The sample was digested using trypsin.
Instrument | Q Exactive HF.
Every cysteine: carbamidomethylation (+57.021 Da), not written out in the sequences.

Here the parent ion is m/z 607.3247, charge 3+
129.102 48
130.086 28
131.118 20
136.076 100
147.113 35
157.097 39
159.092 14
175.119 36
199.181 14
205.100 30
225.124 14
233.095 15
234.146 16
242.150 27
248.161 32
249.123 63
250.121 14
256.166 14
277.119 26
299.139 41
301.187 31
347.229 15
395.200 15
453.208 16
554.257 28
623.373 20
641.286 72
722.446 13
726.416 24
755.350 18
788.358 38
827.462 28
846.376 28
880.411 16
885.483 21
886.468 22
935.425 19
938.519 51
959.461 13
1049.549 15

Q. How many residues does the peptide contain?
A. It contains 15 residues.

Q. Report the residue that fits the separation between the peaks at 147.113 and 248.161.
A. The observed gap, 101.048, agrees with the residue mass of threonine (T), 101.048.

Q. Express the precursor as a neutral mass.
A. Applying (m/z − 1.00728) × 3 yields 1818.952 Da.

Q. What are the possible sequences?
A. LQH(ox)LENELTHDIITK
ID confidence: 90%

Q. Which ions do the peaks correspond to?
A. y1-H2O = 129.102 | y1-NH3 = 130.086 | y1 = 147.113 | b2-NH3 = 225.124 | b2 = 242.150 | y2 = 248.161 | b3 = 395.200 | y6 = 726.416 | y7 = 827.462 | b7 = 880.411

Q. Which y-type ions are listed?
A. y1, y2, y6 and y7.